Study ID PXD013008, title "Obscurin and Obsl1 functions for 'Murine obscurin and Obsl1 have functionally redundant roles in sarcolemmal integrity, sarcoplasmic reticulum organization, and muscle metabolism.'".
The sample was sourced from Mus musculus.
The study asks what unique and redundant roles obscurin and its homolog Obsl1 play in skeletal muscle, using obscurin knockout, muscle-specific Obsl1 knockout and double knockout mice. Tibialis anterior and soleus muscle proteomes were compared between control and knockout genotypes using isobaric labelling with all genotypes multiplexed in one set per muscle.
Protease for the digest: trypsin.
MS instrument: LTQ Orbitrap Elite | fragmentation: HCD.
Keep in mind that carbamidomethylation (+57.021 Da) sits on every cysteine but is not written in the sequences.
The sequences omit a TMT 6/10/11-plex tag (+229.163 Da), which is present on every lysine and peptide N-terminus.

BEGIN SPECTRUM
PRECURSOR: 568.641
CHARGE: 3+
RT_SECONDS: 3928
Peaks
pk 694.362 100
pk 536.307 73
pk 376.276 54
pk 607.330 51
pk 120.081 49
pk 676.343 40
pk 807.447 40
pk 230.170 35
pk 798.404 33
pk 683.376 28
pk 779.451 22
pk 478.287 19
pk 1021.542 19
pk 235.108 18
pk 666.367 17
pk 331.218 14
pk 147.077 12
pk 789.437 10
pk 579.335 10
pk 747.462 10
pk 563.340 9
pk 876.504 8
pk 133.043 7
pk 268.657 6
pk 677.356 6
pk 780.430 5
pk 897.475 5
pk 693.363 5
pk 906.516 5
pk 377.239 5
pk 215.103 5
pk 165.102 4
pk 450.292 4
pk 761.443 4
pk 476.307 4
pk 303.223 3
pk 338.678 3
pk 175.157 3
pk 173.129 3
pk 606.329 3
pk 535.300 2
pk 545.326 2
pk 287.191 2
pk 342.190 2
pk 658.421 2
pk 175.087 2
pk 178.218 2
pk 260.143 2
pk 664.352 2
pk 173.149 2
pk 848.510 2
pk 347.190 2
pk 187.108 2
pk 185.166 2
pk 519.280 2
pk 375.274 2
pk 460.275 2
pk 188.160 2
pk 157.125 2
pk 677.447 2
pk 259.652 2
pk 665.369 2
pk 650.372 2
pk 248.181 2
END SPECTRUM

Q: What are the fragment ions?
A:
y1 +K	376.276
y2 +C	536.307
y2++	268.657
y3 +F	683.376
y3++	342.190
y4 +D	798.404
y5 +V	897.475
b1 +T	331.218
b2 +F	478.287
b3 +E	607.330
b4 +S	694.362
b5 +L	807.447
b6 +V	906.516
b7 +D	1021.542
y2-NH3	519.280
y2-NH3++	260.143
y3-H2O	665.369
b2-H2O	460.275
b5-H2O	789.437
a1	303.223
a2	450.292
a3	579.335
a4	666.367
a5	779.451
internal VD-CO	187.108
internal VD	215.103
immonium F	120.081
immonium C(cam)	133.043
whole tag	230.170

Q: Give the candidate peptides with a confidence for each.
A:
1. TFESLVDFCK - very high

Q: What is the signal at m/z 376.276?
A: m/z 376.276 corresponds to y1, i.e. the last residue (K), charge 1+.

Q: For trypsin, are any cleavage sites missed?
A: Missed cleavages: none.

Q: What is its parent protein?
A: Hydroxyacyl-coenzyme A dehydrogenase, mitochondrial (Hadh, Q61425), residues 193 to 202.